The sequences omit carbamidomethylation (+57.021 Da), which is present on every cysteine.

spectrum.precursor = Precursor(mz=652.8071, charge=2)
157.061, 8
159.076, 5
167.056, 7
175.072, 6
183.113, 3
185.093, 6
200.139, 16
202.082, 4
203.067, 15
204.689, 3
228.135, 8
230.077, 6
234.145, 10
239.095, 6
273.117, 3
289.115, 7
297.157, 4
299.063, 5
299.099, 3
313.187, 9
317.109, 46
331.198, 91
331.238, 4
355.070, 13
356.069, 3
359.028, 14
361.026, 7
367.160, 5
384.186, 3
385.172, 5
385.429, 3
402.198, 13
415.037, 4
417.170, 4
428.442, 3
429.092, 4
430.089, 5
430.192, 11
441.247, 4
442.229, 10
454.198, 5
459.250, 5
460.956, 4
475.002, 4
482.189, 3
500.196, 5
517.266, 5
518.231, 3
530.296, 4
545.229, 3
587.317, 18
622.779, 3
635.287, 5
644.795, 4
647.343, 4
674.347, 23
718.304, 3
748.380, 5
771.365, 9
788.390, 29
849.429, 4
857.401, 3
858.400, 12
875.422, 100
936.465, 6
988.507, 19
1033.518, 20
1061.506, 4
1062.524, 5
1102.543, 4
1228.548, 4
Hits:
1) SDNLSNSGAQPSK [0.99]
Modifications: none; Elemental formula: C51H85N17O23; Error: -0.6 ppm; Explained intensity: 70%; Bond coverage: 9 of 12; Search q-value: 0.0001; Measured neutral mass: 1303.600 Da; Order not shown by the fragments: S1-D2, A9-Q10, S12-K13
Marked peaks:
175.07,a2
185.09,internal PS
200.14,internal NL-CO
202.08,internal SN
203.07,b2
228.14,internal NL
230.08,internal DN
234.15,y2
289.12,a3
297.16,internal AQP
299.10,b3-H2O
313.19,y3-H2O
317.11,b3
331.20,y3
384.19,internal AQPS
402.20,a4
430.19,b4
441.25,y4-H2O
442.23,y4-NH3
500.20,b5-NH3
530.30,y5
587.32,y6
674.35,y7
718.30,b7
771.37,y8-NH3
788.39,y8
858.40,y9-NH3
875.42,y9
988.51,y10
1102.54,y11

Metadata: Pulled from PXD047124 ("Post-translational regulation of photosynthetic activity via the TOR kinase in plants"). The biological source of the sample is Nicotiana benthamiana. Experimental condition: material: leaf; treatment: biotin labelling; extract: streptavidin enrichment of biotinylated proteins. Digested with trypsin. Instrument = Q Exactive; fragmentation = HCD.